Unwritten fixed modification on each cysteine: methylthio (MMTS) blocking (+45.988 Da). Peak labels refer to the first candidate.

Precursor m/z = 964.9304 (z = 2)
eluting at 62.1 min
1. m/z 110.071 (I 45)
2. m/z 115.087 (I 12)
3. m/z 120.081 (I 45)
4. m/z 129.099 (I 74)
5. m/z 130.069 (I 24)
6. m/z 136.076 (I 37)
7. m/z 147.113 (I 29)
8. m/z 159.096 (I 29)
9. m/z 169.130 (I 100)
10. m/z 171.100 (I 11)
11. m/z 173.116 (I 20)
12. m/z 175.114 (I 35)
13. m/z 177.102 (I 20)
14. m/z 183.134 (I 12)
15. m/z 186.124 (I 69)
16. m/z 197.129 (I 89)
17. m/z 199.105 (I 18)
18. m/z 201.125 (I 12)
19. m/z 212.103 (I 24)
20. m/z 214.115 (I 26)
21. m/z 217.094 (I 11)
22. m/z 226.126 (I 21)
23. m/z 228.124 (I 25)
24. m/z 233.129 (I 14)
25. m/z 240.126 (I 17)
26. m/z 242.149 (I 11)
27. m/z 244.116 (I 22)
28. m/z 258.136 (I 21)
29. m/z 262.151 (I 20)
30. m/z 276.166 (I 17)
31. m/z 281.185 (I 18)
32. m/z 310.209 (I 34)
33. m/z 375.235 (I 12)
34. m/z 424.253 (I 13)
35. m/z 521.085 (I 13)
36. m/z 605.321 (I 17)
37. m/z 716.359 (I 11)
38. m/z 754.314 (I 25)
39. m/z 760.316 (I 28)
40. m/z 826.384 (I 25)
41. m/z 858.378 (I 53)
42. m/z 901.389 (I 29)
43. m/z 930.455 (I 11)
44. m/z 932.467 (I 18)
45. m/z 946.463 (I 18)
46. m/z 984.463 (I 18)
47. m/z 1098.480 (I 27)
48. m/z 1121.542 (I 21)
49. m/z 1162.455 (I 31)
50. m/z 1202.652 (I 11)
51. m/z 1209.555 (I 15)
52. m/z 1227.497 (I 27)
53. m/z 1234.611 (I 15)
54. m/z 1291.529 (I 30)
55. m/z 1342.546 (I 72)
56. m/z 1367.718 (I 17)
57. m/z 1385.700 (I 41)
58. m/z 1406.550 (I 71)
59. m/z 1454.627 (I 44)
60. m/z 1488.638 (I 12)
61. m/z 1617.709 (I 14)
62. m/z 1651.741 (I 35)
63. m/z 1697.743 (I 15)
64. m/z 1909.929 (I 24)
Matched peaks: 276.166 -> y2 | 375.235 -> y3 | 605.321 -> y5 | 754.314 -> y6 | 901.389 -> y7 | 1162.455 -> y9 | 1291.529 -> y10 | 1406.550 -> y11 | 760.316 -> y12^2+ | 858.378 -> y14^2+ | 214.115 -> b2 | 1342.546 -> y11-64 | 1651.741 -> y14-64 | 1697.743 -> y14-18 | 186.124 -> a2 | 310.209 -> int(PVL) | 120.081 -> imm. F
Putative IDs:
  NVPVLN[+0.9840]ENM[+15.9949]FCTEVTR (0.98)
Formula: C80H129N21O28S3
Calculated mass: 1927.8478 Da
Precursor mass error: -0.8 ppm
Matched intensity: 34%
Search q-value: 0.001
Residues the ladder does not order: N1-V2, P3-V4, N8-M9, T12-E13, T15-R16

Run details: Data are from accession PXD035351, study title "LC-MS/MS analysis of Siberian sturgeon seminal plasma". Species of origin: Acipenser baerii. Conditions of this sample: material: seminal plasma; treatment: LH-RH injection. Peptides were generated by digestion with trypsin. Mass spectrometer: Orbitrap Exploris 480.